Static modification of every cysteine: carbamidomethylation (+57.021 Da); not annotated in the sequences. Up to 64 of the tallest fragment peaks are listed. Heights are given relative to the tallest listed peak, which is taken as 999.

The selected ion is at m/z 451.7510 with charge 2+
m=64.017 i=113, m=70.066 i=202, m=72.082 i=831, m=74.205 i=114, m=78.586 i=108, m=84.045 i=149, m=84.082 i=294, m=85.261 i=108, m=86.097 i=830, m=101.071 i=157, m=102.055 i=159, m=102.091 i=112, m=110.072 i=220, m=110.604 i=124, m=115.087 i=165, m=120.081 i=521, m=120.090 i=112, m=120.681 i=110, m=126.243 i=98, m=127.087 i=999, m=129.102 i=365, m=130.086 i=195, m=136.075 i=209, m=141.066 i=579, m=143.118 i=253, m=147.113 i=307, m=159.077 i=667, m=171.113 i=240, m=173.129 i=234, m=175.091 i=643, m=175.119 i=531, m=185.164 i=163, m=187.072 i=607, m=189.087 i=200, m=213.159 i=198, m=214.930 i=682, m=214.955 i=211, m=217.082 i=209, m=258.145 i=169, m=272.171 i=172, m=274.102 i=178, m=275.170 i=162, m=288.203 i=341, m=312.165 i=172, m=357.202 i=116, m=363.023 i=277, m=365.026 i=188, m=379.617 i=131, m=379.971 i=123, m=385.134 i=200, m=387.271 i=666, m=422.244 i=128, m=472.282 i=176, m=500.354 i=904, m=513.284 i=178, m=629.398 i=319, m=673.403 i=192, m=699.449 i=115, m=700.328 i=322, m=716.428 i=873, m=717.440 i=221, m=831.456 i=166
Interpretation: ADSELVIR
Match confidence: secure
Calculated mass: 901.4869 Da | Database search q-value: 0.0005 | Measured neutral mass: 901.487 Da
Identified fragments:
- Imm-V, 72.082
- Imm-E-H2O, 84.045
- Imm-L/I, 86.097
- Imm-E, 102.055
- a2, 159.077
- y1, 175.119
- b2, 187.072
- b3, 274.102
- y2, 288.203
- b4-H2O, 385.134
- y3, 387.271
- y4, 500.354
- y5, 629.398
- y6, 716.428
- y7, 831.456

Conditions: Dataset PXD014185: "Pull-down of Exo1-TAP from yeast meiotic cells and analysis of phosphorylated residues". Source species: Saccharomyces cerevisiae. Conditions of this sample: strain: VBD2070; material: meiotic cells; genotype: ndt80 deletion, Exo1-TAP, inducible CDC5; treatment: CDC5 induction; time: 8 h 15 min in meiosis (1 h 15 min after CDC5 induction); medium: sporulation medium; extract: Exo1-TAP pull-down, excised gel band. Digested with trypsin. Instrument: Q Exactive HF-X; fragmentation: HCD.